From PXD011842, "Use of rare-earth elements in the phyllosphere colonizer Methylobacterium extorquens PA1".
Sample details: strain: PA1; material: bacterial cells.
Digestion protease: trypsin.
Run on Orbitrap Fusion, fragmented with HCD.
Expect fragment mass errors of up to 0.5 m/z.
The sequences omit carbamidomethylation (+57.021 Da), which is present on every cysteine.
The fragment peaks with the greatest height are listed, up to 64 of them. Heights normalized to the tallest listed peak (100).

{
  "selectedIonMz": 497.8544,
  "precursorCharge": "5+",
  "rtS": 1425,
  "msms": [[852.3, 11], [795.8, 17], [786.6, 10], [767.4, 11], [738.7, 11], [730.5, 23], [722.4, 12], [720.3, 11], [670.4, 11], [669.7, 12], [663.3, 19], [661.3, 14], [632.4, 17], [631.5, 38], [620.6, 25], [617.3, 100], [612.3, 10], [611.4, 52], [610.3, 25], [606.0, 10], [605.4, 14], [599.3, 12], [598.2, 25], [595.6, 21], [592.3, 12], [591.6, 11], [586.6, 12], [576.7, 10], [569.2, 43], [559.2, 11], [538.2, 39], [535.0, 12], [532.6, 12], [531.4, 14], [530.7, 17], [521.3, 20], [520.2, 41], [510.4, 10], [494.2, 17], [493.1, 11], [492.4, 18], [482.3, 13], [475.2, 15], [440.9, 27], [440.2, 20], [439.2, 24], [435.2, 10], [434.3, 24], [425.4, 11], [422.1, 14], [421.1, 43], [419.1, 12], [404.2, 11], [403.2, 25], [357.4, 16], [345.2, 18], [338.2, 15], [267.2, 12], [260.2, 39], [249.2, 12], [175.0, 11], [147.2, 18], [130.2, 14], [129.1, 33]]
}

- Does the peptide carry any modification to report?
  None.

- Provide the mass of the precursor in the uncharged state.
  Multiplying (m/z − 1.00728) by 5 gives a neutral mass of 2484.236 Da.

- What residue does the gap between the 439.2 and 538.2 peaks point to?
  The gap is 99.0, which matches valine (V), residue mass 99.1.

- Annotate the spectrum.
  147.2 y1; 260.2 y2; 631.5 y6; 730.5 y7; 434.3 y8++; 620.6 y12++; 738.7 y14++; 569.2 y17+++; 617.3 y19+++; 267.2 b2; 338.2 b3; 439.2 b4; 538.2 b5; 129.1 y1-H2O; 249.2 b2-H2O; 421.1 b4-H2O; 520.2 b5-H2O; 422.1 b4-H2O isotope; 632.4 y6 isotope

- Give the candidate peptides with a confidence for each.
  EHATVVGSDGGHVGTVDHVGKGEIK
Estimated confidence: almost certain

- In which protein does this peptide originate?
  Uncharacterized protein (BK022_00485, A0A1S1PAS7), residues 9 to 33 (shared; other genes: 1).